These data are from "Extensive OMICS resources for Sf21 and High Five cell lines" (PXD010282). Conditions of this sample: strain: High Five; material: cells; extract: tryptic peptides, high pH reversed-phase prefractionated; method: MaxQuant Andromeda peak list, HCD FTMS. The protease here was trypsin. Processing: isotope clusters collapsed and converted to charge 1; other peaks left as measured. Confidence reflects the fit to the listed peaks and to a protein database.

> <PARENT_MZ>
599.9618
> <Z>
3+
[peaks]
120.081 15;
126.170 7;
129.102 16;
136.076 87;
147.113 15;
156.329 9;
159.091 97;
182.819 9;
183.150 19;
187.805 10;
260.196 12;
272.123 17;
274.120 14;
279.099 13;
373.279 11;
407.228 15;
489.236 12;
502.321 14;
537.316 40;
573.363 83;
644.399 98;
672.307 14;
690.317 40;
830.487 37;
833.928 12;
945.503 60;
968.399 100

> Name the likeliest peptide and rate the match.
KAEEMTYDWAAELLK, almost certain, 99%

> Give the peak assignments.
968.399 (b8) | 644.399 (y6) | 159.091 (immonium W) | 136.076 (immonium Y) | 573.363 (y5) | 945.503 (y8) | 690.317 (b6) | 830.487 (y7) | 272.123 (internal AAE) | 129.102 (y1-18) | 147.113 (y1) | 407.228 (y7-17^2) | 502.321 (y4) | 672.307 (b6-18) | 279.099 (internal YD) | 260.196 (y2) | 373.279 (y3)

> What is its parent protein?
Uncharacterized protein LOC113495168 (LOC113495168, A0A7E5VMR9, Trichoplusia ni), residues 1435 to 1449.

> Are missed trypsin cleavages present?
Yes, 1: after K1.

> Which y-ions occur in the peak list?
y1, y2, y3, y4, y5, y6, y7 and y8.

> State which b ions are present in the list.
b6 and b8.